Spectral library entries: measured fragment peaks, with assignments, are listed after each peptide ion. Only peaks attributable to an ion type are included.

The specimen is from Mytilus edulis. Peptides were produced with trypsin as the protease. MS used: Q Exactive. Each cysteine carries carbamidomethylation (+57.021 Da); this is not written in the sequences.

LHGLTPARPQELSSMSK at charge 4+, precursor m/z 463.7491
129.102 34 y1-H2O
130.086 23 y1-NH3
147.112 28 y1
195.087 20 internal-HG
216.133 21 y2-H2O
223.154 20 a2
234.144 63 y2
251.149 100 b2
290.160 15 b3-H2O
308.171 88 b3
325.197 16 internal-PAR
365.184 29 y3
393.259 17 a4
421.255 26 b4
452.217 27 y4
504.291 24 b5-H2O
539.247 83 y5
550.305 15 internal-PARPQ
600.825 15 b11 2+
617.318 17 y11 2+
665.841 30 y12 2+
679.351 31 internal-PARPQE
Reliability: firm

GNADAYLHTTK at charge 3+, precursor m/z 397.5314
84.081 60 immonium K-NH3
86.096 100 immonium L/I
88.040 8 immonium D
110.071 23 immonium H
129.102 78 y1-H2O
130.086 18 y1-NH3
136.075 45 immonium Y
147.112 23 y1
155.044 14 b2-NH3
159.076 11 internal-AD-CO
172.071 17 b2
187.071 7 internal-AD
226.081 6 b3-NH3
239.113 7 internal-HT
251.148 8 internal-LH
349.207 12 y3
468.255 6 y4-H2O
486.265 16 y4
599.349 16 y5
762.411 8 y6
Reliability: firm

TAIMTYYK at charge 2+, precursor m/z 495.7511
74.060 20 a1
84.081 37 immonium K-NH3
86.096 100 immonium L/I
129.102 35 y1-H2O
130.086 17 y1-NH3
136.075 24 immonium Y
145.097 40 a2
147.112 22 y1
173.092 18 b2
217.136 7 internal-IM-CO
245.130 5 internal-IM
265.118 5 internal-TY
310.175 19 y2
346.178 5 internal-IMT
473.236 5 y3
574.284 9 y4
705.324 16 y5
818.405 11 y6
Reliability: firm

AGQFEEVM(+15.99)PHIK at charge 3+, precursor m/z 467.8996
101.071 64 a2
102.055 25 immonium E
110.071 43 immonium H
120.080 100 immonium F
129.066 43 b2
129.102 49 y1-H2O
130.086 26 y1-NH3
147.112 38 y1
260.196 14 y2
348.203 15 internal-PHI
397.255 26 y3
494.307 89 y4
641.341 19 y5
740.410 20 y6
805.456 20 y7-CH4SO
869.455 24 y7
934.495 13 y8-CH4SO
Reliability: firm

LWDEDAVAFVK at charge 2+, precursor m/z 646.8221
120.080 97 immonium F
129.102 100 y1-H2O
130.086 26 y1-NH3
147.112 45 y1
159.091 52 immonium W
272.174 43 a2
300.170 17 b2
360.101 9 internal-DED
393.247 21 y3
431.138 22 internal-DEDA
464.284 23 y4
634.389 9 y6
878.456 19 y8
993.492 56 y9
Reliability: good

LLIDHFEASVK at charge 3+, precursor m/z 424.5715
110.071 60 immonium H
120.081 66 immonium F
129.102 70 y1-H2O
130.086 56 y1-NH3
147.112 70 y1
199.180 100 a2
201.123 25 internal-ID-CO
225.098 8 internal-DH-CO
229.118 7 internal-ID
246.180 17 y2
253.092 33 internal-DH
285.133 9 internal-HF
366.175 8 internal-IDH
404.249 8 y4
409.213 47 y7 2+
457.720 9 y8-H2O 2+
466.725 33 y8 2+
523.264 16 y9 2+
533.293 15 y5
680.357 45 y6
817.411 8 y7
932.440 23 y8
Reliability: firm